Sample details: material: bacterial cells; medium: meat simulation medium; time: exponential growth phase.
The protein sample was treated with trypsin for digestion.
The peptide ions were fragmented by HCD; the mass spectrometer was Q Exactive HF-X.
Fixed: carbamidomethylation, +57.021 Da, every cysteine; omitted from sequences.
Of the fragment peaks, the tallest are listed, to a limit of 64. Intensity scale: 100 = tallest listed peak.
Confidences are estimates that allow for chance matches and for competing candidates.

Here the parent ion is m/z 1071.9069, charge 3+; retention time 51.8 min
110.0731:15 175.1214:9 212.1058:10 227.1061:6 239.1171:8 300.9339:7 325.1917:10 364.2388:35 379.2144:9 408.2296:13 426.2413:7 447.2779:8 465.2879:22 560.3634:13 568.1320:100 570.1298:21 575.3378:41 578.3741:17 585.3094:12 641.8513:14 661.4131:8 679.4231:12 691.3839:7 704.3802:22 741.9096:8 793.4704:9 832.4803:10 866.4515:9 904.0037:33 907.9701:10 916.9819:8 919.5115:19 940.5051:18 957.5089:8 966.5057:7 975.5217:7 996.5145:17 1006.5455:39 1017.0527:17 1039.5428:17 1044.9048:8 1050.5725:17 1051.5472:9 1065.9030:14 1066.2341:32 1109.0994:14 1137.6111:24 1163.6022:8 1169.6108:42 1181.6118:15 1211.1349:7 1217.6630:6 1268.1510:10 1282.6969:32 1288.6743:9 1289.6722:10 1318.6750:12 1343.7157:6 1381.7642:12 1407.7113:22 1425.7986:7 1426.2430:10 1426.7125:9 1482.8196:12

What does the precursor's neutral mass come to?
Result 3212.699 Da; calc: (m/z − 1.00728) × 3.

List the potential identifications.
ILHTLTNM(+15.99)GPSPEPNLTVLYSSKEPVGFR - very high

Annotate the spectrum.
110.0731 -> imm(H) | 175.1214 -> y_1 | 212.1058 -> PN internal | 227.1061 -> PE internal | 239.1171 -> HT internal | 325.1917 -> PNL internal | 364.2388 -> b_3 | 379.2144 -> y_3 | 408.2296 -> y_7-NH3^2+ | 426.2413 -> PNLT internal | 447.2779 -> b_4-H2O | 465.2879 -> b_4 | 560.3634 -> b_5-H2O | 575.3378 -> y_5 | 578.3741 -> b_5 | 585.3094 -> y_10^2+ | 641.8513 -> y_11^2+ | 661.4131 -> b_6-H2O | 679.4231 -> b_6 | 691.3839 -> y_12^2+ | 704.3802 -> y_6 | 741.9096 -> y_13^2+ | 793.4704 -> b_7 | 832.4803 -> y_7 | 866.4515 -> b_16^2+ | 904.0037 -> y_16^2+ | 907.9701 -> b_17-H2O^2+ | 916.9819 -> b_17^2+ | 919.5115 -> y_8 | 940.5051 -> b_8 | 957.5089 -> b_18-H2O^2+ | 966.5057 -> b_18^2+ | 996.5145 -> y_27^3+ | 1006.5455 -> y_9 | 1017.0527 -> y_18^2+ | 1050.5725 -> precursor-CH4SO^3+ | 1065.9030 -> precursor-H2O^3+ | 1066.2341 -> precursor-NH3^3+ | 1109.0994 -> y_20^2+ | 1137.6111 -> y_21^2+ | 1163.6022 -> b_11-H2O | 1169.6108 -> y_10 | 1181.6118 -> b_11 | 1211.1349 -> y_22^2+ | 1268.1510 -> y_23^2+ | 1282.6969 -> y_11 | 1318.6750 -> y_24^2+ | 1343.7157 -> b_13-CH4SO | 1381.7642 -> y_12 | 1407.7113 -> b_13 | 1482.8196 -> y_13